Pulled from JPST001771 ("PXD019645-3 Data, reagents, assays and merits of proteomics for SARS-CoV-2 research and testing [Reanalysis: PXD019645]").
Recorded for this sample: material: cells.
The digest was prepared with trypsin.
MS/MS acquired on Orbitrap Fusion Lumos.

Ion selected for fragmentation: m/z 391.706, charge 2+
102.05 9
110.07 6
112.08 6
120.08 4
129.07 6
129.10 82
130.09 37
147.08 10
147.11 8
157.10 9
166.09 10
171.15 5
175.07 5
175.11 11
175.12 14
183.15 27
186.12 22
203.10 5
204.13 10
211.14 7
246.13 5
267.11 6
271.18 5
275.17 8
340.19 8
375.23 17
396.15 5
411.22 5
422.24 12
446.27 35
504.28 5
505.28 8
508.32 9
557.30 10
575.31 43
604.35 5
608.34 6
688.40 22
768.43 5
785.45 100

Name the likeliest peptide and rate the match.
SSSVFAGK, 0.99

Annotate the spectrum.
{"Imm-F": 120.08, "y1-H2O": 129.10, "y1-NH3": 130.09, "a2": 147.08, "y1": 147.11, "b2": 175.07, "y2-H2O": 186.12, "y2": 204.13, "y3": 275.17, "y4": 422.24, "y5-NH3": 504.28, "y6": 608.34}

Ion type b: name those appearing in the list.
b2.

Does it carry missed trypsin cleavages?
There are none.